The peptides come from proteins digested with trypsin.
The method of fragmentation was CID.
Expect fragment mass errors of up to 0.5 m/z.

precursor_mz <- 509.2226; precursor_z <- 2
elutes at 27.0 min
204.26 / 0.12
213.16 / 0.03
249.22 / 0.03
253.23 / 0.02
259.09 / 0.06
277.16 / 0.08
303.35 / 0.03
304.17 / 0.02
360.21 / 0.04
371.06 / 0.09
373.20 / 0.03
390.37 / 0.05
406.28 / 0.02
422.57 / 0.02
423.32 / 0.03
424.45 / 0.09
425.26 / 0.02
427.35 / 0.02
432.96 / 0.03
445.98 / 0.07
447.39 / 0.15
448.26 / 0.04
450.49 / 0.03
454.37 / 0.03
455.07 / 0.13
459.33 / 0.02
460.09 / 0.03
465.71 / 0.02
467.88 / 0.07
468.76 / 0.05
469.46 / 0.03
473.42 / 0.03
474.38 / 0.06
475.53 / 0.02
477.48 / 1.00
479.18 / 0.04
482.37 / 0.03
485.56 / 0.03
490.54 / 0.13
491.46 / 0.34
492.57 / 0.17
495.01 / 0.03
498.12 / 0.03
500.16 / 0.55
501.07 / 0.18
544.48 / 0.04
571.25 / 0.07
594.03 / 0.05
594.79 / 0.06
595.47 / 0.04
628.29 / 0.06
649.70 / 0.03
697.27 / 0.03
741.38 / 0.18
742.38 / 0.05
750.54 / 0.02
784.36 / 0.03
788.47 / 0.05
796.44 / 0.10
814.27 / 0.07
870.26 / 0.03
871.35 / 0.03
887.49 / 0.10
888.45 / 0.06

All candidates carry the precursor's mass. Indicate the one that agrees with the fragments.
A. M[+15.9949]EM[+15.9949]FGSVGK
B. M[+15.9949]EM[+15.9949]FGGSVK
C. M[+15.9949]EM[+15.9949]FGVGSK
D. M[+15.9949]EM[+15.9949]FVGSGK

M[+15.9949]EM[+15.9949]FGSVGK (A). Matched b and y ions stand at 14 for A, 11 for B, 12 for C and 11 for D.

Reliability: firm
Fragment assignments: parent-H2O(2+) = 500.16, y7 = 741.38, y5 = 447.39, y2 = 204.26, b7-H2O = 796.44, b3 = 424.45, y7(2+) = 371.06, b2 = 277.16, b4 = 571.25, b7 = 814.27, b5 = 628.29, b2-H2O = 259.09, y7 iso1 = 742.38, y4 = 390.37, y5 iso1 = 448.26, y3 = 303.35, a2 = 249.22, b6-H2O = 697.27, b3-H2O = 406.28, b3 iso1 = 425.26